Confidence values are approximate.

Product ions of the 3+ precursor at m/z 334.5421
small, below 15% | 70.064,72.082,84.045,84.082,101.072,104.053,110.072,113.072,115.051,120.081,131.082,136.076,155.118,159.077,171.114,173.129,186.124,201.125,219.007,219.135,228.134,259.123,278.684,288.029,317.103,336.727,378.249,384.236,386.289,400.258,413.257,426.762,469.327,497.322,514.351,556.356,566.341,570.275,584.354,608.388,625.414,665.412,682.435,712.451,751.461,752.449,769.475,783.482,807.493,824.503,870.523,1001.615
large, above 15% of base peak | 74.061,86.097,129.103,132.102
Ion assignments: y1+ +L 132.102; y2+ +S 219.135; b2+ +TG 159.077; b4+ +KI 400.258; b5+ +R 556.356; b5++ 278.684; b7+ +VQ 783.482; b8+ +S 870.523; y2-H2O+ 201.125; y5-H2O+ 584.354; b8-H2O++ 426.762; a1+ 74.061; a2+ 131.082; p+ 1001.615; int(GK) 186.124; int(VQ) 228.134; int(RVQ) 384.236; int(IRVQ) 497.322; imm V 72.082; imm Q-NH3 84.045; imm K-NH3 84.082; imm L/I 86.097; imm Q 101.072
Likeliest peptide: TGKIRVQSL
Confidence: 99%
Alternative assignments: none
Precursor mass error: +1.5 ppm
Bond coverage: 5 of 8
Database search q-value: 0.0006
Measured neutral mass: 1000.604 Da

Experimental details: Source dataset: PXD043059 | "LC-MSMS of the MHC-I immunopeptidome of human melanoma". The sample originates from Homo sapiens. The study maps the MHC class I immunopeptidome of human melanoma to identify tumor antigens for immunotherapy. HLA class I-bound peptides were immunopurified and sequenced by LC-MS/MS, and the peptides were identified against sample-specific databases built from RNA-sequencing. The deposited runs come from several melanoma samples (cell lines or tumor tissues), each injected once or twice, with no treatment groups. Sample details: extract: MHC class I immunoprecipitated peptides. No protease step here; the peptides were measured undigested. Acquisition was done on orbitrap.